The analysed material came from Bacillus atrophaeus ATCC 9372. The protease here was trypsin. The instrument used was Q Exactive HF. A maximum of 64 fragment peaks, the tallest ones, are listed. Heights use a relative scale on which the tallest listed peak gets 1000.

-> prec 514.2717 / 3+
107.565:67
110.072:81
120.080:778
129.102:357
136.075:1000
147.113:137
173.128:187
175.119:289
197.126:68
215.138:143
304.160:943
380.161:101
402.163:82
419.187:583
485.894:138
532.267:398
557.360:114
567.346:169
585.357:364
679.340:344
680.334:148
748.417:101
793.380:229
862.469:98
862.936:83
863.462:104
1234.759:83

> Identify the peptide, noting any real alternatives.
#1 KIETIYNFIDER: high, 99%

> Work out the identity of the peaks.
{"y1": 175.119, "y2": 304.160, "y3": 419.187, "y4": 532.267, "y5": 679.340, "y6": 793.380, "b5": 585.357, "b6": 748.417, "b7": 862.469, "y3-NH3": 402.163, "b5-H2O": 567.346, "a5": 557.360, "internal TI-H2O": 197.126, "internal TI": 215.138, "imm(F)": 120.080, "imm(Y)": 136.075}